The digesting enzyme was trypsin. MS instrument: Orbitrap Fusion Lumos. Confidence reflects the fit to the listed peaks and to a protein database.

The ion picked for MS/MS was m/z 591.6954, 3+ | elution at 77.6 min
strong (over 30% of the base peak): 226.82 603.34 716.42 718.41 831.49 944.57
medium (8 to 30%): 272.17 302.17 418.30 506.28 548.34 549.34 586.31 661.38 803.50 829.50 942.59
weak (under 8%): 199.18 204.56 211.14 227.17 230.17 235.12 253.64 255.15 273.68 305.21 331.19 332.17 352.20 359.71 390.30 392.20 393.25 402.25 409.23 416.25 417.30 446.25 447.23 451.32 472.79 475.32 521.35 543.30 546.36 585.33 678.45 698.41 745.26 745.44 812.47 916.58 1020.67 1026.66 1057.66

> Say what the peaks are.
* 272.17 = y2 +PR
* 409.23 = y3 +H
* 506.28 = y4 +P
* 253.64 = y4^2
* 603.34 = y5 +P
* 302.17 = y5^2
* 716.42 = y6 +L
* 829.50 = y7 +I
* 942.59 = y8 +L
* 418.30 = b1 +[+304.2071]-L
* 475.32 = b2 +G
* 546.36 = b3 +A
* 661.38 = b4 +D
* 718.41 = b5 +G
* 831.49 = b6 +I
* 944.57 = b7 +L
* 1057.66 = b8 +I
* 255.15 = y2-17
* 392.20 = y3-17
* 586.31 = y5-17
* 812.47 = y7-17
* 548.34 = y10-17^2
* 390.30 = a1
* 803.50 = a6
* 916.58 = a7
* 199.18 = internal IL-28
* 211.14 = internal LP
* 227.17 = internal IL
* 235.12 = internal PH
* 332.17 = internal PPH
* 305.21 = cleaved tag

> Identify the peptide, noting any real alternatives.
[+304.2071]-LGADGILILPPHPR 0.99

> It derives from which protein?
Putative amidase (Bd2708, Q6MJR1), residues 400 to 413.

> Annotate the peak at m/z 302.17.
m/z 302.17: y5^2, the last 5 residues (PPHPR), charge 2+.

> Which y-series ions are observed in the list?
y2, y3, y4, y5, y6, y7 and y8.